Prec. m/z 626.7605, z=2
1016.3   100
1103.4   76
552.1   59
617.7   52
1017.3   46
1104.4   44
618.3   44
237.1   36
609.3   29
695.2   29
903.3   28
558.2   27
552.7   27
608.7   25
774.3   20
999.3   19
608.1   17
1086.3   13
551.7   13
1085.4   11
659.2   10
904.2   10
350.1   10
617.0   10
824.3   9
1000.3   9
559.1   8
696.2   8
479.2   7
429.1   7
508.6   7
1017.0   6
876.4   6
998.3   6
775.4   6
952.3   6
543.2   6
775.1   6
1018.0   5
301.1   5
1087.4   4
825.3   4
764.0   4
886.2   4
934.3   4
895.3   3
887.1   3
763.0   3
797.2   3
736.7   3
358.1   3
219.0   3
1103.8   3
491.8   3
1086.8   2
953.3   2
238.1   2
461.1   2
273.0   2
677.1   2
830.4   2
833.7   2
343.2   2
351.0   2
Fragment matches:
219.0	y2-H2O
237.1	y2
273.0	a2
301.1	b2
350.1	y3
351.0	y3 13C
358.1	b3
429.1	b4
461.1	y4-H2O
479.2	y4
558.2	b5
559.1	b5 13C
617.7	precursor-H2O 2+
659.2	b6
677.1	y6-H2O
695.2	y6
696.2	y6 13C
774.3	b7
775.1	b7 13C
824.3	y7
825.3	y7 13C
886.2	b8-NH3
895.3	y8
903.3	b8
904.2	b8 13C
934.3	y9-H2O
952.3	y9
953.3	y9 13C
998.3	b9-H2O
999.3	b9-NH3
1000.3	b9-NH3 13C
1016.3	b9
1085.4	b10-H2O
1086.3	b10-NH3
1103.4	b10
Proposed sequence: NWGAETDELSM
Reliability: 0.99
PTMs: none | Chemical formula: C52H77N13O21S | Calculated mass: 1251.5078 Da | Mass error: -1.1 ppm | Protein match: Small ribosomal subunit protein eS12 (RPS12, P48589) | Residues: 125-135 | Protein's organism: Saccharomyces cerevisiae | Observed mass: 1251.506 Da | Cleavage: one end was not made by the enzyme

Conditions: Derived from Saccharomyces cerevisiae. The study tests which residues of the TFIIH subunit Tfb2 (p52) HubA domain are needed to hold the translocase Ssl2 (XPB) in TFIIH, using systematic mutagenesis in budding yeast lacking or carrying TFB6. Sample details: material: Rad3-protein A immunoprecipitate (TFIIH) from whole-cell extract; medium: CSM minus leucine; extract: IgG pull-down, TEV elution, trypsin digest. enzyme=trypsin. Data were collected on Orbitrap Eclipse. Fragment tolerance: 0.5 m/z.